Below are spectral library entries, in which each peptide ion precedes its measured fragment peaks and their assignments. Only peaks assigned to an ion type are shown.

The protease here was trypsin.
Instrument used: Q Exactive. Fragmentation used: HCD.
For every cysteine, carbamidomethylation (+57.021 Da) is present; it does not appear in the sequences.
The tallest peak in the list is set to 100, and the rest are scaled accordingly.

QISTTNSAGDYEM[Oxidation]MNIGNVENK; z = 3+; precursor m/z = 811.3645
129.066 [11%] int AG
129.102 [26%] y1-H2O
130.086 [11%] y1-NH3
136.076 [75%] imm. Y
147.113 [19%] y1
172.071 [9%] int GN
202.081 [6%] int NS
214.155 [40%] a2
216.097 [5%] int TN
224.140 [5%] b2-H2O
225.122 [4%] b2-NH3
242.149 [19%] b2
243.146 [7%] y2-H2O
244.093 [6%] int EN
244.128 [10%] y2-NH3
246.090 [8%] int MN
259.073 [10%] int EM[Oxidation]-H2O
261.156 [48%] y2
271.140 [10%] int GNV
277.085 [13%] int EM[Oxidation]
279.083 [9%] int M[Oxidation]M
285.155 [4%] int NIG
293.112 [11%] int YE
311.171 [4%] b3-H2O
312.157 [5%] b3-NH3
329.180 [8%] b3
372.188 [33%] y3-H2O
390.199 [29%] y3
393.126 [8%] int M[Oxidation]MN
400.182 [8%] int GNVE
412.217 [4%] b4-H2O
440.148 [10%] int YEM[Oxidation]
489.264 [19%] y4
513.263 [9%] b5-H2O
603.311 [18%] y5
627.306 [7%] b6-H2O
643.297 [7%] y6-NH3
645.310 [5%] b6
660.331 [100%] y6
714.336 [11%] b7-H2O
715.328 [13%] b7-NH3
773.413 [32%] y7
785.375 [11%] b8-H2O
870.429 [11%] y8-NH3
887.460 [33%] y8
957.421 [13%] b10-H2O
975.434 [20%] b10
1018.492 [22%] y9
1101.537 [10%] y10-CH4SO
1120.469 [5%] b11-H2O
1138.501 [5%] b11
1165.529 [10%] y10
1249.531 [6%] b12-H2O
Certainty: 0.95

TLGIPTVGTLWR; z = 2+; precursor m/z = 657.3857
112.087 [1%] imm. R-NH3
143.118 [12%] int LG-CO
159.092 [1%] imm. W
171.112 [5%] int LG
175.119 [7%] y1
181.096 [3%] int PT-H2O
183.149 [12%] int IP-CO
187.144 [41%] a2
199.107 [3%] int PT
211.143 [4%] int IP
215.139 [36%] b2
254.149 [3%] b3-H2O
272.160 [76%] b3
280.165 [2%] int PTV-H2O
298.174 [2%] int PTV
344.169 [2%] y2-NH3
357.250 [14%] a4
385.245 [2%] b4
465.262 [5%] y8++
474.281 [2%] y3
632.355 [8%] y5
731.418 [6%] y6
832.460 [7%] y7
911.504 [5%] y8-H2O
912.496 [6%] y8-NH3
929.518 [100%] y8
1099.623 [16%] y10
Certainty: 0.99

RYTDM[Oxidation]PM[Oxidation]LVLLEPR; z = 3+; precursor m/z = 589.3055
112.087 [4%] imm. R-NH3
136.076 [13%] imm. Y
175.119 [23%] y1
185.164 [8%] int LV-CO
199.179 [3%] int LL-CO
213.160 [7%] int LV
215.138 [4%] int LE-CO
227.176 [3%] int LL
243.133 [4%] int LE
245.095 [20%] int M[Oxidation]P
255.144 [23%] y2-NH3
272.171 [99%] y2
320.172 [4%] b2
333.139 [4%] b5-H2O++
342.144 [42%] b5++
358.176 [3%] int PM[Oxidation]L
380.146 [3%] int YTD
383.208 [3%] y3-H2O
390.670 [11%] b6++
401.213 [8%] y3
421.220 [3%] b3
455.186 [3%] b7-H2O++
464.189 [21%] b7++
514.296 [37%] y4
520.731 [7%] b8++
536.246 [50%] b4
542.312 [5%] y9++
567.970 [12%] precursor-CH4SO+++
627.382 [82%] y5
683.281 [100%] b5
726.450 [48%] y6
839.533 [32%] y7
863.369 [7%] b7-CH4SO
927.366 [16%] b7
986.574 [3%] y8
1019.627 [5%] y9-CH4SO
Certainty: 0.99

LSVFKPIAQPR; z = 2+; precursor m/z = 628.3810
120.081 [6%] imm. F
173.128 [3%] a2
175.119 [4%] y1
183.113 [2%] b2-H2O
201.123 [10%] b2
255.145 [4%] y2-NH3
272.171 [3%] y2
282.180 [26%] b3-H2O
300.191 [9%] b3
334.174 [2%] int SVF
341.205 [3%] y6++
405.252 [3%] y7++
410.242 [4%] int PIAQ
419.264 [3%] a4
447.257 [2%] b4
471.265 [3%] y4
478.788 [2%] y8++
571.836 [5%] y10++
584.350 [2%] y5
664.379 [2%] y6-NH3
681.404 [100%] y6
809.500 [15%] y7
956.561 [14%] y8
1055.628 [4%] y9
Certainty: 0.99

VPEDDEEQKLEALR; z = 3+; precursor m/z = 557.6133
112.087 [10%] imm. R-NH3
158.092 [13%] y1-NH3
169.133 [19%] a2
175.119 [75%] y1
197.128 [18%] b2
271.176 [9%] y2-NH3
288.203 [31%] y2
342.129 [14%] int PED
359.239 [40%] y3
365.232 [12%] y6++
420.256 [10%] y7-H2O++
420.752 [15%] y7-NH3++
457.156 [29%] int PEDD
484.778 [9%] y8-H2O++
488.282 [87%] y4
489.143 [9%] int EDDE
524.589 [78%] y13+++
586.197 [19%] int PEDDE
601.367 [100%] y5
615.818 [19%] y10++
673.333 [42%] y11++
715.243 [13%] int PEDDEE
728.852 [28%] y12-H2O++
729.339 [20%] y12-NH3++
737.852 [60%] y12++
777.875 [9%] y13-NH3++
786.377 [39%] y13++
857.513 [19%] y7
986.558 [12%] y8
1345.651 [8%] y11
1346.665 [8%] y11 M+1
Certainty: 0.99